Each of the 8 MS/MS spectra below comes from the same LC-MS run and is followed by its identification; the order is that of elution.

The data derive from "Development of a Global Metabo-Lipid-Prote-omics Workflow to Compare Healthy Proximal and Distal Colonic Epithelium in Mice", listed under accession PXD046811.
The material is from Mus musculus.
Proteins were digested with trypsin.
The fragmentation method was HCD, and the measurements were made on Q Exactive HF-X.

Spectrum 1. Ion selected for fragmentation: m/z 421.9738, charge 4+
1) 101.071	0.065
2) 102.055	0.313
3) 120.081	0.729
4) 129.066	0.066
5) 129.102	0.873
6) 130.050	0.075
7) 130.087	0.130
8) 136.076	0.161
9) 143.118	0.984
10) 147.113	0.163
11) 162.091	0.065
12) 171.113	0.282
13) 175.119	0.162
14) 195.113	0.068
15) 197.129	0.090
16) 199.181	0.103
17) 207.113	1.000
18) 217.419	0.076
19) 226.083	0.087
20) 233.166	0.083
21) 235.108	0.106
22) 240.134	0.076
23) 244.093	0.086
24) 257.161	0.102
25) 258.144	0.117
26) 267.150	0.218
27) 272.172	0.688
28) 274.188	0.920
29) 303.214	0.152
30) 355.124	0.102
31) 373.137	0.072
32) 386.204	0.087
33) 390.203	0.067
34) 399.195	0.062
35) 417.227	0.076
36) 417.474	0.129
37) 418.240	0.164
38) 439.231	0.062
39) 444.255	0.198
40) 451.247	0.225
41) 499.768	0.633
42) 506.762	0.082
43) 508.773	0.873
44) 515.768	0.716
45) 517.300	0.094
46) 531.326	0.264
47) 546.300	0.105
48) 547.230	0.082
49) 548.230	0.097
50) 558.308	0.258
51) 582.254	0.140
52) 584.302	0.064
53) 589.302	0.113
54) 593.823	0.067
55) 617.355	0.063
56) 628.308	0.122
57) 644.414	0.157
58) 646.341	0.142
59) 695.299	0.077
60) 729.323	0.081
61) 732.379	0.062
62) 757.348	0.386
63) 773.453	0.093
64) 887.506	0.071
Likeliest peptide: (pyro)-QQKAETELKELEQK (90%)
Calculated mass: 1683.8679 Da | Precursor error: -1.1 ppm | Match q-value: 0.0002 | Neutral mass: 1683.866 Da
Peaks accounted for:
101.071 imm Q
102.055 imm E
129.102 y1-18
130.087 y1-17
147.113 y1
257.161 y2-18
258.144 y2-17
386.204 y3-18
390.203 b10^3
417.474 prec-18^4
439.231 b4
444.255 y7^2
517.300 y4
646.341 y5
887.506 y7

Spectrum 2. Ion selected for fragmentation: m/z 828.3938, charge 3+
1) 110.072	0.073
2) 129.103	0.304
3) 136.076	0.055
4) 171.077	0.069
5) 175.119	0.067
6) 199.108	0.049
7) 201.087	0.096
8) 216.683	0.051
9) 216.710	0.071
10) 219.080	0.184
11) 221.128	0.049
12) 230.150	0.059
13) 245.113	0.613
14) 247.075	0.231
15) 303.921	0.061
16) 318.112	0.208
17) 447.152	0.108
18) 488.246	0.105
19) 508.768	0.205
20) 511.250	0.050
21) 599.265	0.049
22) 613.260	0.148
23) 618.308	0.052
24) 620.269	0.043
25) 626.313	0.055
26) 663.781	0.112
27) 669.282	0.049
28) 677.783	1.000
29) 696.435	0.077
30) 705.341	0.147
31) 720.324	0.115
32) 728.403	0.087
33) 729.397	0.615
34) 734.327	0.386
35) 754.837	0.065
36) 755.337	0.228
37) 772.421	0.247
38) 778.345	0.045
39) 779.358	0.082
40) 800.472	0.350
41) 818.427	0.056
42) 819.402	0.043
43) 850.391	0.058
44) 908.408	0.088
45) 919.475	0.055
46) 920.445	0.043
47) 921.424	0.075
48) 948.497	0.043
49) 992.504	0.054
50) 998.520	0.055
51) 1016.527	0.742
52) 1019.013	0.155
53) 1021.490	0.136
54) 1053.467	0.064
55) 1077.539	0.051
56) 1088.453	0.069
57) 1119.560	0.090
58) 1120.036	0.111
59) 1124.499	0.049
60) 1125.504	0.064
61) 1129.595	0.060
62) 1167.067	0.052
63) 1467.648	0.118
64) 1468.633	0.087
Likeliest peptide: DMAEPAKETDHEIPTISGSTKPE (99%)
Calculated mass: 2482.1533 Da | Precursor error: +2.5 ppm | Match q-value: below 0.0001 | Neutral mass: 2482.160 Da
Peaks accounted for:
110.072 imm H
199.108 int. PT
201.087 int. AE
219.080 a2
230.150 int. TK
245.113 y2
247.075 b2
318.112 b3
447.152 b4
508.768 y10^2
613.260 b11^2
618.308 y6
677.783 b12^2
705.341 y7
734.327 b13^2
818.427 y8
919.475 y9
998.520 y10-18
1016.527 y10
1019.013 y19^2
1088.453 b10
1120.036 b21^2
1467.648 b13

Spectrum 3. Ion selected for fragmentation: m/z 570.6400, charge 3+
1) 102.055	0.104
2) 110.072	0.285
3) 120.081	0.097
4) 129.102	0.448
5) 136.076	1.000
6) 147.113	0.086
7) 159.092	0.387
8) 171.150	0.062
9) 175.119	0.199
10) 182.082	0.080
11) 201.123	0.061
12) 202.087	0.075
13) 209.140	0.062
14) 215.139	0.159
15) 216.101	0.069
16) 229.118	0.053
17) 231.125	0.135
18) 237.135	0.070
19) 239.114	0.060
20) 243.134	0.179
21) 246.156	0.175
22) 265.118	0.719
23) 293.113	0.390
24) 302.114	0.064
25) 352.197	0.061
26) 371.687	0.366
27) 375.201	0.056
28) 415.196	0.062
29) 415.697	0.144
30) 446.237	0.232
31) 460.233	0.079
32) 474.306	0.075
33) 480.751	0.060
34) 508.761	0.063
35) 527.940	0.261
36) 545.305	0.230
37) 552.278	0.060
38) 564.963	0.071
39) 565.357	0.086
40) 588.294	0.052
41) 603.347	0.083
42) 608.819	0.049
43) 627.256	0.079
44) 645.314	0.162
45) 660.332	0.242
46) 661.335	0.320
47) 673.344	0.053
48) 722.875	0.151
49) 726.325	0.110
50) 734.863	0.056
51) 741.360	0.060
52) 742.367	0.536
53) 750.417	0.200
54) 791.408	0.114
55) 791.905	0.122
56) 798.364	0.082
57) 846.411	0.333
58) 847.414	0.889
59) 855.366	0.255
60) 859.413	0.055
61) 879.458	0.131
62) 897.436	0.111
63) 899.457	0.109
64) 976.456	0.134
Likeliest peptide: KHVELSHEFESLVR (90%)
Calculated mass: 1708.8897 Da | Precursor error: +5.0 ppm | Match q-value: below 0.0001 | Neutral mass: 1708.898 Da
Peaks accounted for:
102.055 imm E
110.072 imm H
120.081 imm F
175.119 y1
474.306 y4
480.751 b8^2
508.761 y8^2
527.940 y13^3
552.278 y9^2
564.963 prec-17^3
603.347 y5
608.819 y10^2
673.344 y11^2
722.875 y12^2
750.417 y6
791.408 y13^2
791.905 y13^2 13C
879.458 y7
Likely also present: THLC(cam)DVEIPGQGPMR (3+, m/z 570.61): b2 239.114, b3 352.197, y4 460.233, y5 588.294, b5 627.256, y6 645.314, b6 726.325, y7 742.367, b7 855.366

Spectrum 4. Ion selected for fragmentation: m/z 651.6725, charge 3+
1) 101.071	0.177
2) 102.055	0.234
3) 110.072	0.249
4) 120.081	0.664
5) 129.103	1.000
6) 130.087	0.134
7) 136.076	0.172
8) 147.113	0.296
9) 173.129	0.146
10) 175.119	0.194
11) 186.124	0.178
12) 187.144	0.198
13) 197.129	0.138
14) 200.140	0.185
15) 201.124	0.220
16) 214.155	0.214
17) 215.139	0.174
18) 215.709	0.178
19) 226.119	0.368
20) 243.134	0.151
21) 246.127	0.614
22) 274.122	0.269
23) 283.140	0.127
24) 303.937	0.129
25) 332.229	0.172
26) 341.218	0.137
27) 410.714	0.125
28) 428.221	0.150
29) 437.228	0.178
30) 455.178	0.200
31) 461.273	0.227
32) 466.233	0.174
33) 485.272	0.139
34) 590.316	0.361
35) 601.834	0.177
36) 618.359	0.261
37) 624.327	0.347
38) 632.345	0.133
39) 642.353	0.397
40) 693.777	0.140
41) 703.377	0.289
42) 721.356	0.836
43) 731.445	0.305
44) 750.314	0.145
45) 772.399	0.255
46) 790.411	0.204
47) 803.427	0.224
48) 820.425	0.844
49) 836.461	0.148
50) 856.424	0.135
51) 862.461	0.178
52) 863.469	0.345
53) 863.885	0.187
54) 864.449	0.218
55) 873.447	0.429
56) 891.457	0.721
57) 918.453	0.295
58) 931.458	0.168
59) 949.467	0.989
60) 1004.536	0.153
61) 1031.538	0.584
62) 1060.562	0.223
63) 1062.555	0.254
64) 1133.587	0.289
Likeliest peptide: KLQDFASTIEVMEEGKK (99%)
Calculated mass: 1951.9925 Da | Precursor error: +1.6 ppm | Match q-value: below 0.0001 | Neutral mass: 1951.996 Da
Peaks accounted for:
101.071 imm Q
102.055 imm E
120.081 imm F
129.103 y1-18
130.087 y1-17
147.113 y1
186.124 int. GK
187.144 int. TI-28
197.129 int. TI-18
215.139 int. TI
243.134 int. IE
332.229 y3
410.714 y7^2
437.228 b8-18^2
461.273 y4
466.233 y8-18^2
485.272 b4
590.316 y5
632.345 b5
703.377 b6
721.356 y6
772.399 b7-18
790.411 b7
820.425 y7
863.469 a8
873.447 b8-18
891.457 b8
931.458 y8-18
949.467 y8
1004.536 b9
1062.555 y9
1133.587 b10

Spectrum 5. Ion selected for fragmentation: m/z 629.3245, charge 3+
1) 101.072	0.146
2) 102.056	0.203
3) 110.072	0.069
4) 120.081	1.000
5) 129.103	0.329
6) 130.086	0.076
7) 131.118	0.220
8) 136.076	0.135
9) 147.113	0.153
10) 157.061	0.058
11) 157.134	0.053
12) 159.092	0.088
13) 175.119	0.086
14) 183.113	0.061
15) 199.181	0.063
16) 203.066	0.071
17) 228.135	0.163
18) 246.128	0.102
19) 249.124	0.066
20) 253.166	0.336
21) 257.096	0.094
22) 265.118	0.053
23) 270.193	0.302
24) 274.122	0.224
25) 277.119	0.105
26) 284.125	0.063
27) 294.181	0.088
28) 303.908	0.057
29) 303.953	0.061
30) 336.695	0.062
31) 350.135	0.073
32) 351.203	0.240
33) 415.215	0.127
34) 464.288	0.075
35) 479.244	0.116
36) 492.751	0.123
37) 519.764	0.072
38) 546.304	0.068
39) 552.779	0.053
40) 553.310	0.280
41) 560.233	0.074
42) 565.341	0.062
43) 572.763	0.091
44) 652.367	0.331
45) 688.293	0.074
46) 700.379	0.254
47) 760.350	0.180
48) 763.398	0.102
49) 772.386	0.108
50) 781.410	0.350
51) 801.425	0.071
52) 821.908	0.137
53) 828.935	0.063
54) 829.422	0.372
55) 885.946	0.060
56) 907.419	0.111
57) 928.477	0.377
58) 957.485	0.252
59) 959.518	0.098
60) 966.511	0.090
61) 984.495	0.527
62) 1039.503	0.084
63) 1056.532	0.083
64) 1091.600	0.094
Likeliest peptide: IRPGEFEQFESTIGFK picked at isotope +1 (90%)
Calculated mass: 1883.9418 Da | Neutral mass: 1884.952 Da (M+1 peak)
Peaks accounted for:
101.072 imm Q
102.056 imm E
120.081 imm F
129.103 y1-18
130.086 y1-17
147.113 y1
175.119 b3-18^2
249.124 int. EF-28
253.166 b2-17
270.193 b2
277.119 int. EF
284.125 int. PGE
294.181 y2
351.203 y3
415.215 b7^2
464.288 y4
479.244 b8^2
519.764 y9-18^2
552.779 b9^2
553.310 b5
560.233 int. PGEFE
652.367 y6
688.293 int. PGEFEQ
700.379 b6
763.398 y7-18
781.410 y7
801.425 a7
829.422 b7
928.477 y8
957.485 b8
1039.503 y9-17
1056.532 y9

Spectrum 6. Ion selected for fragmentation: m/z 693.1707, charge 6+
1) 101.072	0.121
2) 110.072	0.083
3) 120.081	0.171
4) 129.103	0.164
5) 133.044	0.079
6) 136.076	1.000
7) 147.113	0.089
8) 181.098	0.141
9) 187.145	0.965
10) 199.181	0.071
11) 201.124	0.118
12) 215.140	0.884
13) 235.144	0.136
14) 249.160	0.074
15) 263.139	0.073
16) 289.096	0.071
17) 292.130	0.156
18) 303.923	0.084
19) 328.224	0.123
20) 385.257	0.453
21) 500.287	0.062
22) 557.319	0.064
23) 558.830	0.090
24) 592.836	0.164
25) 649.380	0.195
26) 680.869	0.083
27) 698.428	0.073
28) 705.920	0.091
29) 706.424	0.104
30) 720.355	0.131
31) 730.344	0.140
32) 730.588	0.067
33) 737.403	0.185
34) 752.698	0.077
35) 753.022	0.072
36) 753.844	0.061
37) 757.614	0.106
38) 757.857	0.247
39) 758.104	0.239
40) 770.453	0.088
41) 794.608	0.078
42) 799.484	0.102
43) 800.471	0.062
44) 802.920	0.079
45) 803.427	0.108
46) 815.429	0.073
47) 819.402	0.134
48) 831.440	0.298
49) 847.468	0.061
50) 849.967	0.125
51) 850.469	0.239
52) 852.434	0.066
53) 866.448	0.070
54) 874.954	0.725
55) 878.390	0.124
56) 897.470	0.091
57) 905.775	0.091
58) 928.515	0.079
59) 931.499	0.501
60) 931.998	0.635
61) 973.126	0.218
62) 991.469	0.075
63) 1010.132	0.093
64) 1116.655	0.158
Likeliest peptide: VYTLQDLLYQSDC(cam)VSLHC(cam)NLNEHNHHLINDFTIK (90%)
Calculated mass: 4152.9786 Da | Precursor error: +0.5 ppm | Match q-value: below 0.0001 | Neutral mass: 4152.981 Da
Peaks accounted for:
101.072 imm Q
110.072 imm H
120.081 imm F
129.103 y1-18
133.044 imm C(cam)
136.076 imm Y
147.113 y1
235.144 a2
263.139 b2
720.355 b6
752.698 y18^3
815.429 b7-18
819.402 y20^3
850.469 y7
852.434 y21^3
866.448 y14^2
905.775 y22^3
928.515 b8-18
973.126 b24^3
Likely also present: TLISGMIDEPHAIVVDPLR (3+, m/z 692.71): b2 215.140, b3 328.224, y3 385.257, y4 500.287, y10 1116.655

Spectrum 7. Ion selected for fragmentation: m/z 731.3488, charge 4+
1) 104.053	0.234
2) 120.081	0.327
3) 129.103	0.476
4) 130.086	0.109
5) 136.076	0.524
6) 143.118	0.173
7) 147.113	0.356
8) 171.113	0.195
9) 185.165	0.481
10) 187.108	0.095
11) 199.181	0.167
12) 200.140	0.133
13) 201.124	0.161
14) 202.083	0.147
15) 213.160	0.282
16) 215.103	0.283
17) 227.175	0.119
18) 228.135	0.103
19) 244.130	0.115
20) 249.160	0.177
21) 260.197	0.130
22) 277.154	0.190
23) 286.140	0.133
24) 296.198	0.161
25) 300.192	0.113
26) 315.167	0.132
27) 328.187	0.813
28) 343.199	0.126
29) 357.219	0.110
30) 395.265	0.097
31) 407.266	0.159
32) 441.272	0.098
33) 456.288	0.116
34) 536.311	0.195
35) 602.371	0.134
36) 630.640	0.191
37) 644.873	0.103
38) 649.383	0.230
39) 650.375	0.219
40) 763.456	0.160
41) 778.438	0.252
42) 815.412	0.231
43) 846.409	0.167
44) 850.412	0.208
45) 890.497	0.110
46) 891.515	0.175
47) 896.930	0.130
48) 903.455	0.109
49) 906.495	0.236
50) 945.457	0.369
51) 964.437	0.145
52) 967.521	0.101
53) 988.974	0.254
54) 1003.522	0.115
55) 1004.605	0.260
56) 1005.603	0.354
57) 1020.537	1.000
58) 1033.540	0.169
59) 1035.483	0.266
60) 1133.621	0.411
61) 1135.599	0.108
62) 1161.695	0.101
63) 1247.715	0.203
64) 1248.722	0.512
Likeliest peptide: FKVYNYMSPTFC(cam)DHC(cam)GSLLWGLVK (90%)
Calculated mass: 2921.3703 Da | Precursor error: -1.4 ppm | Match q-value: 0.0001 | Neutral mass: 2921.366 Da
Peaks accounted for:
104.053 imm M
120.081 imm F
129.103 y1-18
130.086 y1-17
136.076 imm Y
147.113 y1
286.140 int. SPT
602.371 y5
630.640 y16^3
815.412 b6
846.409 y14^2
896.930 y15^2
945.457 y16^2
988.974 y17^2

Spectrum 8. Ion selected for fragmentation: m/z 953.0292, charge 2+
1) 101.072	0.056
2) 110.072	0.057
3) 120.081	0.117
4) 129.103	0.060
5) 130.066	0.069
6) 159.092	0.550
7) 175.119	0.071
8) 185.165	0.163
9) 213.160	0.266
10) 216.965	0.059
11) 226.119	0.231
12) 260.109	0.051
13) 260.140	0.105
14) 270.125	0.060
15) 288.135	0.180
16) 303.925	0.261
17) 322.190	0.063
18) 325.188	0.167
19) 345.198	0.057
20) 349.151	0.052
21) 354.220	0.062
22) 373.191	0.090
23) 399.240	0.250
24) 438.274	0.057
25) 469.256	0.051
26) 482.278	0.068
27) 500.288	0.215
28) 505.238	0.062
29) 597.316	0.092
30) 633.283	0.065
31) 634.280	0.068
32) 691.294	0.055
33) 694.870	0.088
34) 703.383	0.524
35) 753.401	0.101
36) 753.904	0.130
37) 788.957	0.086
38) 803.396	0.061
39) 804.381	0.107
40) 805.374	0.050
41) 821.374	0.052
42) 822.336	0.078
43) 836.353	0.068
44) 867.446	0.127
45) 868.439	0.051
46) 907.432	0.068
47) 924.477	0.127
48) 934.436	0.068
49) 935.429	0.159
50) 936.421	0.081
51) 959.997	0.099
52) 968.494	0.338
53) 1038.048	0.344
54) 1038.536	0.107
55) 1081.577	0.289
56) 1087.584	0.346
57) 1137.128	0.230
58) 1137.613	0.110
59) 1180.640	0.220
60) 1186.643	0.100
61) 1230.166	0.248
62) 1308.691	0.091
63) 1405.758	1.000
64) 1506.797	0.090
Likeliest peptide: VLWTPQVLTNGVQFFR (90%)
Calculated mass: 1904.0309 Da | Precursor error: +6.8 ppm | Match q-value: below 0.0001 | Neutral mass: 1904.044 Da
Peaks accounted for:
101.072 imm Q
120.081 imm F
159.092 imm W
175.119 y1
185.165 a2
213.160 b2
226.119 int. PQ
260.140 int. WT-28
270.125 int. WT-18
288.135 int. WT
322.190 y2
325.188 int. PQV
399.240 b3
438.274 int. PQVL
469.256 y3
482.278 b4-18
500.288 b4
597.316 y4
694.870 y12-17^2
703.383 y12^2
753.401 y6
753.904 y13^2
867.446 y7
968.494 y8
1081.577 y9
1180.640 y10
1308.691 y11
1405.758 y12
1506.797 y13